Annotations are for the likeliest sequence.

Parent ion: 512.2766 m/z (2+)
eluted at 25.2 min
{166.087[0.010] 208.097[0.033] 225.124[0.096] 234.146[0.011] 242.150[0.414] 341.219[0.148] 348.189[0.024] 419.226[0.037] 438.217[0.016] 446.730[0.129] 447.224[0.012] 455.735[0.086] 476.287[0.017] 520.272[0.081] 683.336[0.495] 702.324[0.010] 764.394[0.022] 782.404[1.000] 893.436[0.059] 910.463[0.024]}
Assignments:
234.146: y2 +SK
348.189: y3 +N
419.226: y4 +A
520.272: y5 +T
683.336: y6 +Y
782.404: y7 +V
910.463: y8 +Q
455.735: y8^2
242.150: b2 +IQ
341.219: b3 +V
764.394: y7-H2O
893.436: y8-NH3
446.730: y8-H2O^2
447.224: y8-NH3^2
225.124: b2-NH3
Interpretation: IQVYTANSK, probability 0.99
Modifications: none
Error: -1.0 ppm
Backbone bonds with an ion: 7 of 8
Organism: Plasmodium falciparum
Stretches of unproven order: S8-K9

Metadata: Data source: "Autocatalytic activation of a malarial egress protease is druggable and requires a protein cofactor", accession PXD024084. Organism(s): Plasmodium falciparum 3D7. Schizont lysates were immunoprecipitated with anti-HA magnetic beads, separated by SDS-PAGE, and Coomassie bands were excised and digested in-gel with trypsin. Nano-LC on a C18 EasySpray column, DDA on an Orbitrap Fusion Lumos. The sample: material: schizonts (in human erythrocytes); extract: anti-HA immunoprecipitate, SDS-PAGE gel band; fraction: gel band B. Digest: trypsin. Instrument: Orbitrap Fusion Lumos (fragmentation by CID).